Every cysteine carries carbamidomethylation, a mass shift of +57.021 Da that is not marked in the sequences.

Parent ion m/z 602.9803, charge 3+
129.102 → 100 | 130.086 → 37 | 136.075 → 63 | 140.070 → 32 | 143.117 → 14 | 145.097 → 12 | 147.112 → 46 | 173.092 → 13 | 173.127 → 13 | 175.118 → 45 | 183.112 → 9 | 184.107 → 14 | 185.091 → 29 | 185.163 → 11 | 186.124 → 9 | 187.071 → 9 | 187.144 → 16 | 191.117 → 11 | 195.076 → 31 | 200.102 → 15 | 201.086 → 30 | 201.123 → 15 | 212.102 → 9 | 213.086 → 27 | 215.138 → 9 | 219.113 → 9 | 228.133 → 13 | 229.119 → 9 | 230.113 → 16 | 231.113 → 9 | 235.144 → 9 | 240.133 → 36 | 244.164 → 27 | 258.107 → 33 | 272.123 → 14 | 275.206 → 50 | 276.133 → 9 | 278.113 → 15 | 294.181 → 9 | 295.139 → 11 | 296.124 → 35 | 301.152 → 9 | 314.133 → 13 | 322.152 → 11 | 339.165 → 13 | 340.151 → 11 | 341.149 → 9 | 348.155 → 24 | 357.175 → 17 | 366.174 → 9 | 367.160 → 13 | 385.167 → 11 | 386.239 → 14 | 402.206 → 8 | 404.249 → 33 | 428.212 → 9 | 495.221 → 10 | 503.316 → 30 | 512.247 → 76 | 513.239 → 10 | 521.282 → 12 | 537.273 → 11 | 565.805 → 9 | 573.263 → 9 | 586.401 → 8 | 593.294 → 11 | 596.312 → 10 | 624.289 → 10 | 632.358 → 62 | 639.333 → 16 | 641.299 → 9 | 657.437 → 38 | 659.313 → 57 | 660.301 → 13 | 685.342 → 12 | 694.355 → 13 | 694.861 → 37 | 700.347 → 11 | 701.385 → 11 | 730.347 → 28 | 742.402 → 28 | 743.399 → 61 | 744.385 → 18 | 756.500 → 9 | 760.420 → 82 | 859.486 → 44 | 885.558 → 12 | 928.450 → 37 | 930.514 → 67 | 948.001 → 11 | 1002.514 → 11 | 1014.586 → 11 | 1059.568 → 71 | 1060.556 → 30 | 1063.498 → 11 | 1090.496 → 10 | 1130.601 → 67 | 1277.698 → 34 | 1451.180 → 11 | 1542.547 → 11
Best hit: QTTAQFAEAVQEVEKK (0.99)
Modifications: none | Molecular formula: C78H127N21O28 | Precursor error: +1.7 ppm | Backbone bonds with an ion: 12 of 15 | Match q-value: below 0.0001 | From protein: CHCHD3 (MEDL_54323, A0A8S3UF83) | Position in protein: 94-109
Fragment matches: y1-H2O 129.10 | y1-NH3 130.09 | internal-TA-CO 145.10 | y1 147.11 | internal-TA 173.09 | internal-FA-CO 191.12 | internal-AQ 200.10 | internal-AE 201.09 | internal-EV-CO 201.12 | b2-H2O 212.10 | b2-NH3 213.09 | internal-FA 219.11 | internal-VQ 228.13 | internal-EV 229.12 | b2 230.11 | internal-QE 258.11 | internal-AEA 272.12 | y2 275.21 | internal-QF 276.13 | internal-TAQ 301.15 | b3-NH3 314.13 | internal-VQE-H2O 339.17 | internal-FAE 348.16 | internal-VQE 357.18 | b4-NH3 385.17 | y3-H2O 386.24 | y3 404.25 | internal-EAVQ 428.21 | y4 503.32 | b5-H2O 512.25 | y9-H2O²⁺ 521.28 | y10²⁺ 565.81 | y5 632.36 | y11²⁺ 639.33 | b6-H2O 659.31 | b6-NH3 660.30 | y12-H2O²⁺ 694.36 | y12-NH3²⁺ 694.86 | b7-H2O 730.35 | y6-H2O 742.40 | y6-NH3 743.40 | y6 760.42 | y7 859.49 | y8 930.51 | y9 1059.57 | y10 1130.60

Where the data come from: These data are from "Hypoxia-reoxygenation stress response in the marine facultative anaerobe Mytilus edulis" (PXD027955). Organism of origin: Mytilus edulis. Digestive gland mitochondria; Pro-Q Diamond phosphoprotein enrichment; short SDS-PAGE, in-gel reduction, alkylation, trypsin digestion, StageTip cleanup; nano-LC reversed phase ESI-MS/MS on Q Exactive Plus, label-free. Experimental condition: material: digestive gland mitochondria; extract: phosphoprotein enrichment; treatment: normoxic control. Proteolysis: trypsin.